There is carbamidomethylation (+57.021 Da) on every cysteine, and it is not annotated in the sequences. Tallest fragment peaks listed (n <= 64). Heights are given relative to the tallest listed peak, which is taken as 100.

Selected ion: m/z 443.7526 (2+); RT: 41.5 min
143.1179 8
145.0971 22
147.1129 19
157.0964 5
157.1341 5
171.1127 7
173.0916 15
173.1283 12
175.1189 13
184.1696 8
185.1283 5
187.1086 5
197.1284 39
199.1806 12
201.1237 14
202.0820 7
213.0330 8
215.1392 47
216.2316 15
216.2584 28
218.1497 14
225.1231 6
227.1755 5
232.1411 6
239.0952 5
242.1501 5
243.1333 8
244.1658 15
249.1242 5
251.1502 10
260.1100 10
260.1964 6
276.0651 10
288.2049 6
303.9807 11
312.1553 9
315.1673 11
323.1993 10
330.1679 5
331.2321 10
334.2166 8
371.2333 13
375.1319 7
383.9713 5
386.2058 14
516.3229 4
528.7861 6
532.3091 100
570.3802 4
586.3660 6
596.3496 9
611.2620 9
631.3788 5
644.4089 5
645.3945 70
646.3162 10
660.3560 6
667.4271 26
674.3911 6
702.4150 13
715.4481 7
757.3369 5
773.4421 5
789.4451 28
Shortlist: {"[+42.0106]-AAAVAVSGAK": "probable"}
Modifications: acetylation on the N-terminus | Chemical formula: C38H67N11O13 | Calculated monoisotopic mass: 885.4920 Da | Precursor error: -1.5 ppm | Taxon: Bos taurus | Measured neutral mass: 885.491 Da
Fragment matches:
ion	m/z
y1+	147.1129
a2+	157.0964
y2-NH3+	201.1237
y2+	218.1497
internal AAV	242.1501
internal AVSG	315.1673
y6+	532.3091
y7+	631.3788
y8+	702.4150

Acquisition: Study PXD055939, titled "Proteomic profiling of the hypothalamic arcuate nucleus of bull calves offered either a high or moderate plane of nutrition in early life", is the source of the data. Origin (species): Bos taurus. Experimental condition: material: hypothalamic arcuate nucleus. Cleavage enzyme: trypsin. Spectra were acquired by HCD fragmentation; the instrument was Q Exactive HF.